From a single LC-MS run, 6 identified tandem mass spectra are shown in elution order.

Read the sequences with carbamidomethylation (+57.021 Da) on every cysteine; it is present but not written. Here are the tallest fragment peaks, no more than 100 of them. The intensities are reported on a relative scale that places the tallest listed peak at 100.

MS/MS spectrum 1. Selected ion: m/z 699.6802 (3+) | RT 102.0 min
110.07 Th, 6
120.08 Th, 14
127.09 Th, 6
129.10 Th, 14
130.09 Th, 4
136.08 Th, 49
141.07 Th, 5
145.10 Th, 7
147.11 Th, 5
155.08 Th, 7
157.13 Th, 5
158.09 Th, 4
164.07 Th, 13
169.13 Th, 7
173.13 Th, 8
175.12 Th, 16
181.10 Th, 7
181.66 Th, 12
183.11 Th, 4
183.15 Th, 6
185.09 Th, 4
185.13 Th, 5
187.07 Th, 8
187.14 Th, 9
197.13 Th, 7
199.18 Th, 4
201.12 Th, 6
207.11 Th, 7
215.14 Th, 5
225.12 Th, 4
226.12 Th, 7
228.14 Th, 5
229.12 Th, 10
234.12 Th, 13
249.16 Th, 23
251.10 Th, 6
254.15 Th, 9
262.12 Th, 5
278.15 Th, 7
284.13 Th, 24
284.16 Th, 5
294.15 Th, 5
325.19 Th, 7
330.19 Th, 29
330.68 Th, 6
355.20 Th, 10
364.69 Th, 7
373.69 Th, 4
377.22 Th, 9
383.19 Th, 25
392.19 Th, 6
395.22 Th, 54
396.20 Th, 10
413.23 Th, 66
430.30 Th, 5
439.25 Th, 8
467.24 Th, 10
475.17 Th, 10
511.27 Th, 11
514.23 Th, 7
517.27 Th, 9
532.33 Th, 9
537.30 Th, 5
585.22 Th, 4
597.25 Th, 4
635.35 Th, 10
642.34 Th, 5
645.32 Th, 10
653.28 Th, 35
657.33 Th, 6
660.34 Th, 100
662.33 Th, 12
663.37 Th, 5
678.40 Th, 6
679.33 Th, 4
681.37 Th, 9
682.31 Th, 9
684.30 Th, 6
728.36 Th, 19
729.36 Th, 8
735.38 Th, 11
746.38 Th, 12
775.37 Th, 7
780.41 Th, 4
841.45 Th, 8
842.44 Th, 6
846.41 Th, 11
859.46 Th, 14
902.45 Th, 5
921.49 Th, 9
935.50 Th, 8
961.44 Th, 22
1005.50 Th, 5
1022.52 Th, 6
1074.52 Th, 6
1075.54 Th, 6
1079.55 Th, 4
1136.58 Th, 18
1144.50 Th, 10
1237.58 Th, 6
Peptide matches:
1. ADKTTQTIYIDADPGEVMK isolated at M+1 (firm, 99%)
Modified residues: none | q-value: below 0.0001 | Residues whose order the peaks leave open: A1-D2, K3-Q6, P14-E16
Identified fragments:
* 129.10 = y1-H2O
* 130.09 = y1-NH3
* 136.08 = Imm-Y
* 147.11 = y1
* 187.07 = b2
* 278.15 = y2
* 284.13 = internal ADP
* 330.68 = y6^2
* 364.69 = b7-H2O^2
* 373.69 = b7^2
* 377.22 = y3
* 383.19 = internal PGEV
* 392.19 = internal YID
* 514.23 = internal PGEVM
* 642.34 = y6-H2O
* 645.32 = b6
* 660.34 = y6
* 728.36 = b7-H2O
* 729.36 = b7-NH3
* 746.38 = b7
* 775.37 = y7
* 841.45 = b8-H2O
* 842.44 = b8-NH3
* 846.41 = y8
* 859.46 = b8
* 961.44 = y9
* 1005.50 = b9-NH3
* 1022.52 = b9
* 1074.52 = y10
* 1237.58 = y11

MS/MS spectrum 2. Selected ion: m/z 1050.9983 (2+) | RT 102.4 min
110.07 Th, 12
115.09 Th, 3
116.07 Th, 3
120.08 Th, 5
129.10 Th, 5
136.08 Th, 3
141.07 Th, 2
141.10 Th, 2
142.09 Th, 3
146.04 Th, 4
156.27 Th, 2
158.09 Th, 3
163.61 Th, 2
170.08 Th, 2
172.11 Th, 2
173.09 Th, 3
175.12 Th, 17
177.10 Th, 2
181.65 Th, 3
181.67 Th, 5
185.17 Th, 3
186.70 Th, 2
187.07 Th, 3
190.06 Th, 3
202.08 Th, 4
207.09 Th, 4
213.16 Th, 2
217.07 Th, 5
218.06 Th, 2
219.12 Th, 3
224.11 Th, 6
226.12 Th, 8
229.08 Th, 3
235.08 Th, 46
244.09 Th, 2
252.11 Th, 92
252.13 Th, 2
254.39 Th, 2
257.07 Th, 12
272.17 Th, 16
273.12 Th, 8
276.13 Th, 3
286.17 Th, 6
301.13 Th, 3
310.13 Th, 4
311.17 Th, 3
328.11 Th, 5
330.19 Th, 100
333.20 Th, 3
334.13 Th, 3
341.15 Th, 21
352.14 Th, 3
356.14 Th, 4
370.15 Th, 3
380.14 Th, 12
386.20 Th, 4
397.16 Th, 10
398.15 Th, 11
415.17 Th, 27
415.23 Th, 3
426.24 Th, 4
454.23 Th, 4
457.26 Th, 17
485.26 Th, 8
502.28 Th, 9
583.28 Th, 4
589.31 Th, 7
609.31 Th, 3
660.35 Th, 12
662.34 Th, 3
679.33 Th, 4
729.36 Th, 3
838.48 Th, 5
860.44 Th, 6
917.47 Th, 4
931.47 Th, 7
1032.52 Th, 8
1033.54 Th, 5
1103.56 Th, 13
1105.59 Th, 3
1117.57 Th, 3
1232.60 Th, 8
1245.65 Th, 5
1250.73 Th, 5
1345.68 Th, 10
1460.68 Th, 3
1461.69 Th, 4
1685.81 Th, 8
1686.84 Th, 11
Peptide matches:
1. NHYPQDIEATAAEASPMVR isolated at M+1 (firm, 99%)
Modified residues: none | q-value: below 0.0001 | Residues whose order the peaks leave open: N1-H2, P4-D6, A12-E13, P16-V18
Identified fragments:
* 110.07 = Imm-H
* 136.08 = Imm-Y
* 158.09 = y1-NH3
* 173.09 = internal AT
* 175.12 = y1
* 224.11 = a2
* 226.12 = internal PQ
* 235.08 = b2-NH3
* 244.09 = internal QD
* 252.11 = b2
* 301.13 = internal HY
* 341.15 = internal PQD
* 397.16 = b3-H2O
* 398.15 = b3-NH3
* 415.17 = b3
* 454.23 = internal PQDI
* 485.26 = y4-NH3
* 502.28 = y4
* 583.28 = internal PQDIE
* 589.31 = y5
* 660.35 = y6
* 860.44 = y8
* 931.47 = y9
* 1032.52 = y10
* 1103.56 = y11
* 1232.60 = y12
* 1345.68 = y13
* 1685.81 = y16

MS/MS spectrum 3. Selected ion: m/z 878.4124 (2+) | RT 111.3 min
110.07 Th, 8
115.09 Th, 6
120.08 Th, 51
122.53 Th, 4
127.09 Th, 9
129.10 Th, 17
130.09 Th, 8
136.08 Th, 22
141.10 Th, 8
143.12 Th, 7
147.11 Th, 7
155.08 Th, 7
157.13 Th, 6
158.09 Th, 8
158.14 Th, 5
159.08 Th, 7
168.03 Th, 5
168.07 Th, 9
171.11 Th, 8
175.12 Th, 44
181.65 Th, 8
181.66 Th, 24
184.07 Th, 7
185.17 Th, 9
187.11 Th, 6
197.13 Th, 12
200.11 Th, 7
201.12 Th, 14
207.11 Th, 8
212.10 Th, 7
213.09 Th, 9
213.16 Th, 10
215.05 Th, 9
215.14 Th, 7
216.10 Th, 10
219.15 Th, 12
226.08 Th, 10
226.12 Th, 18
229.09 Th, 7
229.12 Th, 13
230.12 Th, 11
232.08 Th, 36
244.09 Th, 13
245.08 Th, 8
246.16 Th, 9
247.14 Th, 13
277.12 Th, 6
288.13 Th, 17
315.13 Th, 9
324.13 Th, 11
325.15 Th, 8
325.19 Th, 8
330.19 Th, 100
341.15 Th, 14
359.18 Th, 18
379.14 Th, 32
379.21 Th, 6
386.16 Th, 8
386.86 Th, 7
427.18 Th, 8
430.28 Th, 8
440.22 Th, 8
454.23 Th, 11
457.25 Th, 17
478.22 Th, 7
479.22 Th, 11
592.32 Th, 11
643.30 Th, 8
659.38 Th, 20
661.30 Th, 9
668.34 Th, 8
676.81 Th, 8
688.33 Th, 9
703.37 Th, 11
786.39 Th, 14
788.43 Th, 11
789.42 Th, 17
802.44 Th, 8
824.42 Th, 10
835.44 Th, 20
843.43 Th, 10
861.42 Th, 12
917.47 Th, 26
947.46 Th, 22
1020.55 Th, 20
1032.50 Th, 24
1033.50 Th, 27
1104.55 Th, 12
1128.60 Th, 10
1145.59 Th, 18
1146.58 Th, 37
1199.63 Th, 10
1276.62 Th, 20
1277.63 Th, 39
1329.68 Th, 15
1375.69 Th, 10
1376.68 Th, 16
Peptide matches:
1. ACFVMLDEETQALAR isolated at M+2 (good, 90%)
Modified residues: only the fixed ones | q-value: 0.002 | Residues whose order the peaks leave open: A1-C2, T10-Q11, A12-L13
Identified fragments:
* 120.08 = Imm-F
* 158.09 = y1-NH3
* 175.12 = y1
* 232.08 = b2
* 246.16 = y2
* 379.14 = b3
* 430.28 = y4
* 478.22 = b4
* 659.38 = y6
* 788.43 = y7
* 917.47 = y8
* 1032.50 = y9
* 1033.50 = y9 13C
* 1145.59 = y10
* 1146.58 = y10 13C
* 1276.62 = y11
* 1277.63 = y11 13C
* 1375.69 = y12

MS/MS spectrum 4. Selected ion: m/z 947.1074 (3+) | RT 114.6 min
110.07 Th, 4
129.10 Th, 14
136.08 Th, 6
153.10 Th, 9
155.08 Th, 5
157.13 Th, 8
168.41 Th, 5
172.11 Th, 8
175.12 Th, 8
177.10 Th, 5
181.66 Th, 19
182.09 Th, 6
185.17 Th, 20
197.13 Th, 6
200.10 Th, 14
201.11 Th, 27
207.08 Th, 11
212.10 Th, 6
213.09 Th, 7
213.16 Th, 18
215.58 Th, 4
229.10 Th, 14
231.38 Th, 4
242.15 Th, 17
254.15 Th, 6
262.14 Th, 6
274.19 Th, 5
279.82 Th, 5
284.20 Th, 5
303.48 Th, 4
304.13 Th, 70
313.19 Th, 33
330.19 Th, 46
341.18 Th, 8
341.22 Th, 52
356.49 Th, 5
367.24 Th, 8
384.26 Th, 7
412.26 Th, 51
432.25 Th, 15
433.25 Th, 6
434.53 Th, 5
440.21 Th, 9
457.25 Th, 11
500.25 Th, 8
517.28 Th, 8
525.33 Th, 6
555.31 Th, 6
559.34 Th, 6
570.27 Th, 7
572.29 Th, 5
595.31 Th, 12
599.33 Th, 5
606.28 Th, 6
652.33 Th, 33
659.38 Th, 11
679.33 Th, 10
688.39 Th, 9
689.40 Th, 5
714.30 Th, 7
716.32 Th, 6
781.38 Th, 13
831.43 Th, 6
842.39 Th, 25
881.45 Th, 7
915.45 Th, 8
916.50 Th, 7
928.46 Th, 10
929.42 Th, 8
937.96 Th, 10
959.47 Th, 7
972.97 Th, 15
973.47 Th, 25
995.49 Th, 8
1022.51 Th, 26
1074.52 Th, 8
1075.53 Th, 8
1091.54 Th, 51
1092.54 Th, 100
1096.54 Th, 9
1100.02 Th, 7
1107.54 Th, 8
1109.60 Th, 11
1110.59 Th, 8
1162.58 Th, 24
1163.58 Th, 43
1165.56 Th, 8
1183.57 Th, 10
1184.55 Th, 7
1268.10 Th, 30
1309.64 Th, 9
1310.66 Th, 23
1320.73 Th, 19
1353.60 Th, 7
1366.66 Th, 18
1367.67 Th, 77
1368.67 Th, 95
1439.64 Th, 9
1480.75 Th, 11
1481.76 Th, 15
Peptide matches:
1. KPPFCPDPAEAAASPVTHAVTSSTDPMG isolated at M+1 (good, 85%)
Modified residues: only the fixed ones | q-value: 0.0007 | Residues whose order the peaks leave open: K1-D7, P8-E10, A11-A19, T21-D25, M27-G28
Identified fragments:
* 110.07 = Imm-H
* 153.10 = b3-H2O^2
* 207.08 = y2
* 304.13 = y3
* 570.27 = b10^2
* 842.39 = b7
* 928.46 = b18-H2O^2
* 972.97 = b19^2
* 973.47 = b19^2 13C
* 1022.51 = b20^2
* 1107.54 = b22-H2O^2
* 1268.10 = b25^2

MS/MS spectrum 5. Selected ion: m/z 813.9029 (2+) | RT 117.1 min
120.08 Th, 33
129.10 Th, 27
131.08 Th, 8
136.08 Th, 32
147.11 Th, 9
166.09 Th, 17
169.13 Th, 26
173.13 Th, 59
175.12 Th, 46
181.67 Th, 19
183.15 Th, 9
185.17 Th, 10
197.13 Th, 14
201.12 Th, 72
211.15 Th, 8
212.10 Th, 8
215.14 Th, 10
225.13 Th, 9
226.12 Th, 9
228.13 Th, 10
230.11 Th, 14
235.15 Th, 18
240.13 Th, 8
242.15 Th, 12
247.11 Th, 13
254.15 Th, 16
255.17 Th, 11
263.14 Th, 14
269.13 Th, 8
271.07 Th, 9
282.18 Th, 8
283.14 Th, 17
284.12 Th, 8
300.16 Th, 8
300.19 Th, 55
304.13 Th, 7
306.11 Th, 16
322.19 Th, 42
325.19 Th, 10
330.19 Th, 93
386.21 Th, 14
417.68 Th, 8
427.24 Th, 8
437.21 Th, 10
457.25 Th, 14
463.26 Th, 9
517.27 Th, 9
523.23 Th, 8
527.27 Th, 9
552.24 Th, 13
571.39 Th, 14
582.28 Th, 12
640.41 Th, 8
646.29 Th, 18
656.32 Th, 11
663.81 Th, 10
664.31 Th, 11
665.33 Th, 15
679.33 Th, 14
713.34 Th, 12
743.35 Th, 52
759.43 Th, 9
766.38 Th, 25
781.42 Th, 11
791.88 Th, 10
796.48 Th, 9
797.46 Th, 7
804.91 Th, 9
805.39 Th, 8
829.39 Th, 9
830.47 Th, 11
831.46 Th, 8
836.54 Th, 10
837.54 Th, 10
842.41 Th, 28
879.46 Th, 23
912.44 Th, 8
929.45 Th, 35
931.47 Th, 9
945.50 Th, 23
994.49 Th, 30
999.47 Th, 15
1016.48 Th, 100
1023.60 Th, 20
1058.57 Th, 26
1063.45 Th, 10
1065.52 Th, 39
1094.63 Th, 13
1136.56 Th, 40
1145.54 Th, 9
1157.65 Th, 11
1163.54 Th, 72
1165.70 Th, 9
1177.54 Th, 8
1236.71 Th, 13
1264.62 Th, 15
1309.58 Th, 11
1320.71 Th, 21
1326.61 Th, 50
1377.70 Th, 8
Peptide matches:
1. SLVYFSSVSENTHR isolated at M+1 (firm, 99%)
Modified residues: none | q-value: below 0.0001 | Residues whose order the peaks leave open: S1-L2, N11-H13
Identified fragments:
* 120.08 = Imm-F
* 136.08 = Imm-Y
* 173.13 = a2
* 175.12 = y1
* 201.12 = b2
* 235.15 = internal VY-CO
* 263.14 = internal VY
* 282.18 = b3-H2O
* 300.19 = b3
* 463.26 = b4
* 527.27 = y4
* 582.28 = y10^2
* 656.32 = y5
* 663.81 = y11^2
* 664.31 = y11^2 13C
* 713.34 = y12^2
* 743.35 = y6
* 766.38 = b7-H2O
* 842.41 = y7
* 929.45 = y8
* 999.47 = y9-NH3
* 1016.48 = y9
* 1145.54 = y10-H2O
* 1163.54 = y10
* 1309.58 = y11-NH3
* 1326.61 = y11

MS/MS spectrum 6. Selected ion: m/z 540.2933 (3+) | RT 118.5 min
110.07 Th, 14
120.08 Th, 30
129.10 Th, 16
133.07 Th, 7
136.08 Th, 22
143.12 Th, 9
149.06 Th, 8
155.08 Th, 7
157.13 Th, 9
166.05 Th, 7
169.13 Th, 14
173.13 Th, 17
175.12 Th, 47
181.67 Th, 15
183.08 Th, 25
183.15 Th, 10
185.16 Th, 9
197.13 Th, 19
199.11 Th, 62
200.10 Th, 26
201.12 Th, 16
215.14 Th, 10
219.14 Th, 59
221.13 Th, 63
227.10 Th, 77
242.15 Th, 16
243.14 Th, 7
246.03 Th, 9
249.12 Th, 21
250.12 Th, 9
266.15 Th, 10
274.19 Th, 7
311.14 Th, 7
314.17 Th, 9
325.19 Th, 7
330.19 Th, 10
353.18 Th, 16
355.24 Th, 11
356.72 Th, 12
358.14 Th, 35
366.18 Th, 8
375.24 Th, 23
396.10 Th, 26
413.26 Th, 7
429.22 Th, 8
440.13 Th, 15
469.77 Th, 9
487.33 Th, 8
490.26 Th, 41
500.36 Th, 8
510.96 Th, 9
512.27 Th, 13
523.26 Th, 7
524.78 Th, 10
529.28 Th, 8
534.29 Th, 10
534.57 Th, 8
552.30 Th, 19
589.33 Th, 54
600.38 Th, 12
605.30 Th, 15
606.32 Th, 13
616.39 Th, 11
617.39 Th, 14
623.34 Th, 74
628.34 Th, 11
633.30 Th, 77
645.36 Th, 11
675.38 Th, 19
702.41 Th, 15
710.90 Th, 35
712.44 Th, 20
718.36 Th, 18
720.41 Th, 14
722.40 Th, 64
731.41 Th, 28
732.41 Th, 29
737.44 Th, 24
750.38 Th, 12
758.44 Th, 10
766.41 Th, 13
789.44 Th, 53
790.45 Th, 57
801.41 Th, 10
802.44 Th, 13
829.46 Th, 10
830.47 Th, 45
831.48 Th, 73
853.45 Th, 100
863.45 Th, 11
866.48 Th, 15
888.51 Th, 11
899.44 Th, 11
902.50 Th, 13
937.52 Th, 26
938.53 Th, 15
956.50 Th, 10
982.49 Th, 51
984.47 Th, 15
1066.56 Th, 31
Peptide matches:
1. RYPSEPVSLVDVTR isolated at M+1 (firm, 99%)
Modified residues: none | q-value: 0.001 | Residues whose order the peaks leave open: R1-E5, V12-T13
Identified fragments:
* 136.08 = Imm-Y
* 175.12 = y1
* 375.24 = y3
* 490.26 = y4
* 534.29 = parent-NH3^3
* 589.33 = y5
* 605.30 = a5
* 633.30 = b5
* 702.41 = y6
* 789.44 = y7
* 790.45 = y7 13C
* 888.51 = y8

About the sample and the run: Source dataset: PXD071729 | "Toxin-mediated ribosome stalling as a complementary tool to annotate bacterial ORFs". Material from Mycobacterium tuberculosis H37Rv was analysed. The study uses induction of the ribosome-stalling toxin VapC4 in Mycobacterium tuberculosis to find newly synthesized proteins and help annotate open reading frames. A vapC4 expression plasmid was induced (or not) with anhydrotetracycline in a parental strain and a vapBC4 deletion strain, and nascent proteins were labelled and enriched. The sample was digested using trypsin. The instrument was Orbitrap Eclipse.